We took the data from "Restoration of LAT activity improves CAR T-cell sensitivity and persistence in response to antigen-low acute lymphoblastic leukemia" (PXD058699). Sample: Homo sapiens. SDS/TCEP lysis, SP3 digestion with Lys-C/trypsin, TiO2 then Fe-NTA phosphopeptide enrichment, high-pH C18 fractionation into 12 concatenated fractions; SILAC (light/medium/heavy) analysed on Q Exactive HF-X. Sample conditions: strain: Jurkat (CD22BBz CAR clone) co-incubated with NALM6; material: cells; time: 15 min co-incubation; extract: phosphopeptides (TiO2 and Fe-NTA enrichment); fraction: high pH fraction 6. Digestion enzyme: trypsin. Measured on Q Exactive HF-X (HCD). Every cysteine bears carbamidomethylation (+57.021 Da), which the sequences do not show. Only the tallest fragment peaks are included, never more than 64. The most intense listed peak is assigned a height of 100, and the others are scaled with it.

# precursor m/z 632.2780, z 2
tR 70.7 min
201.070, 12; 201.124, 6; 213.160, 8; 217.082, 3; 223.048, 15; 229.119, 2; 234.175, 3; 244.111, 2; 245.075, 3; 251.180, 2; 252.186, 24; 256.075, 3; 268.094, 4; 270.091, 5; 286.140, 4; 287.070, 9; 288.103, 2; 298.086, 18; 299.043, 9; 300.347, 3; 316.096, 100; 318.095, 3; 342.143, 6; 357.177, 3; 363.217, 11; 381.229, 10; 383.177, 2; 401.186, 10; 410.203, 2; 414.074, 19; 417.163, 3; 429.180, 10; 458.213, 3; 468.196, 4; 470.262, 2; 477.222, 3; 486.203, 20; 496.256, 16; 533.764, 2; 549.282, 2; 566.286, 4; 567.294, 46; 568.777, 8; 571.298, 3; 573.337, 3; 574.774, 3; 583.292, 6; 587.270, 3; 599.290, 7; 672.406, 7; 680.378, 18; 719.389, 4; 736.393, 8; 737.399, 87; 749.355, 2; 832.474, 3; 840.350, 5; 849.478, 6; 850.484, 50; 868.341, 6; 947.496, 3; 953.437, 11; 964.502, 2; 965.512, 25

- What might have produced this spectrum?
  {"S(+79.97)MDLGIADETK(+4.03)": "almost certain"}

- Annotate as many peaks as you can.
  b2-H3PO4 = 201.070; DL-CO internal = 201.124; DE-CO internal = 217.082; DL internal = 229.119; y2-H2O = 234.175; DE internal = 245.075; y2 = 252.186; DLG internal = 286.140; b3-H3PO4 = 316.096; GIAD internal = 357.177; y3-H2O = 363.217; y3 = 381.229; b3 = 414.074; ADET internal = 417.163; b4-H3PO4 = 429.180; b5-H3PO4 = 486.203; y4 = 496.256; y5-H2O = 549.282; y5 = 567.294; parent-H3PO4++ = 583.292; b6-H3PO4 = 599.290; y6 = 680.378; y7-H2O = 719.389; y7 = 737.399; y8-H2O = 832.474; y8 = 850.484; y9-H2O = 947.496; y9 = 965.512

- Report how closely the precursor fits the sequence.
  The computed m/z is 632.2774; the error is therefore +0.9 ppm.

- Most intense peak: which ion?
  Ion b3-H3PO4 is the peak at m/z 316.096: the first 3 residues (SMD), charge 1+ after loss of phosphoric acid.

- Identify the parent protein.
  Partitioning defective 3 homolog (PARD3, Q8TEW0), residues 852 to 862.

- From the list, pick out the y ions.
  y2, y3, y4, y5, y6, y7, y8 and y9.